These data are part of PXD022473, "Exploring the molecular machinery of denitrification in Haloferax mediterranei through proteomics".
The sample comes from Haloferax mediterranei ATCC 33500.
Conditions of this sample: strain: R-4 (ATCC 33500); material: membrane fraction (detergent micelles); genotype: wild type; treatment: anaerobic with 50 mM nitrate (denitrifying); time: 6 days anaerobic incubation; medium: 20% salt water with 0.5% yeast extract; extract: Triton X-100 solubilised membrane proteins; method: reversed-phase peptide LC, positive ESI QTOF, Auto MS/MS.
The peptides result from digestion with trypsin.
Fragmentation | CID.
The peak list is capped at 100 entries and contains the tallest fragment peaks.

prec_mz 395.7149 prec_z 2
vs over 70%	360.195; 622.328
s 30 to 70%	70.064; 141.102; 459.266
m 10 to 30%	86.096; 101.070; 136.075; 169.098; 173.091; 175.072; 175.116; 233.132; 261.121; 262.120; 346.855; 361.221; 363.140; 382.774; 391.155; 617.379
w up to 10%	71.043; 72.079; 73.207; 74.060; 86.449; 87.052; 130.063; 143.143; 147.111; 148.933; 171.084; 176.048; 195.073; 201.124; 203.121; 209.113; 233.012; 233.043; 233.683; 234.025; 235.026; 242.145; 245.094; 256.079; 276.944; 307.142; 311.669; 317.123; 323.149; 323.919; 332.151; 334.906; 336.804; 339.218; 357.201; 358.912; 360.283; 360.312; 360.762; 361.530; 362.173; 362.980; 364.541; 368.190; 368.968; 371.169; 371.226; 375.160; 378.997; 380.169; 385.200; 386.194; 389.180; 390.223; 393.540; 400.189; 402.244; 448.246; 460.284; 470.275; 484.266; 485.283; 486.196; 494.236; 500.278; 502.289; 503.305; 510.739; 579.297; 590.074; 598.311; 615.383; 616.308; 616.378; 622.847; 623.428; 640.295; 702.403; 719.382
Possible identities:
1. APYGGGIR, 0.98
Modified residues: none; Molecular formula: C35H55N11O10; Error: +2.4 ppm; Intensity explained: 50%; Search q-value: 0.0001; Protein match: 2-oxoisovalerate dehydrogenase (pdhB1, I3R8Q7); Residues: 119-126; Protein's organism: Haloferax mediterranei
Fragment assignments: 175.116 (y1), 402.244 (y4), 459.266 (y5), 622.328 (y6), 311.669 (y6^2), 719.382 (y7), 360.195 (y7^2), 169.098 (b2), 389.180 (b4), 616.308 (b7), 371.169 (b4-18), 141.102 (a2), 261.121 (int(PY)), 70.064 (P immonium), 86.096 (L/I immonium), 136.075 (Y immonium)